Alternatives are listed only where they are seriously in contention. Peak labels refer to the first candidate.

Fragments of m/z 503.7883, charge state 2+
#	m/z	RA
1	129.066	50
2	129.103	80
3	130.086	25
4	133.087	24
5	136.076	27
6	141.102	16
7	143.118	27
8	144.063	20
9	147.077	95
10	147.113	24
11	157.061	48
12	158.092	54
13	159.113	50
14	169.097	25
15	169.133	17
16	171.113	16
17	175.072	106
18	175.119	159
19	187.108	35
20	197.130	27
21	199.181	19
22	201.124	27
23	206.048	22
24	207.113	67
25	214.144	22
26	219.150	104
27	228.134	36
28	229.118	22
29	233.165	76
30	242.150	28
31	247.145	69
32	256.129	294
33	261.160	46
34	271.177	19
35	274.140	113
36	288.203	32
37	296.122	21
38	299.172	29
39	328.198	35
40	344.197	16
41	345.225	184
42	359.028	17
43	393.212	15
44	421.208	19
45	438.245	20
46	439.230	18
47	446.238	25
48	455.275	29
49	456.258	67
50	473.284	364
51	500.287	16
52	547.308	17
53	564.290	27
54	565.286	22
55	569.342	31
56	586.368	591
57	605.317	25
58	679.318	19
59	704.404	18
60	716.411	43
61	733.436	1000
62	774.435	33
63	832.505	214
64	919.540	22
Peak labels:
143.12,internal GL-CO
147.08,a2
157.06,b2-H2O
158.09,y1-NH3
159.11,internal SV-CO
169.10,internal SV-H2O
171.11,internal GL
175.07,b2
175.12,y1
187.11,internal SV
219.15,internal VF-CO
233.17,internal FL-CO
242.15,internal LQ
247.15,internal VF
256.13,b3-H2O
261.16,internal FL
271.18,y2-NH3
274.14,b3
288.20,y2
299.17,internal LQG
328.20,y3-NH3
345.23,y3
393.21,a4
421.21,b4
446.24,internal FLQG
455.28,y4-H2O
456.26,y4-NH3
473.28,y4
569.34,y5-NH3
586.37,y5
716.41,y6-NH3
733.44,y6
832.51,y7
919.54,y8
Candidate: SSVFLQGLR [high, 99%]
Modifications: none; Precursor error: +1.3 ppm; Backbone bonds with an ion: 8 of 8; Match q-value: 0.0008; Protein: Phakinin (BFSP2, Q13515); Taxon: Homo sapiens; Precursor neutral mass: 1005.562 Da; Residues the ladder does not order: none

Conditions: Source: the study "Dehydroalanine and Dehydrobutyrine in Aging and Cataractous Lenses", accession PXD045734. Derived from Homo sapiens. Recorded for this sample: material: lens fiber cells; extract: urea-insoluble fraction. Cleavage enzyme: trypsin. The spectra come from Q Exactive, and fragmentation was by HCD.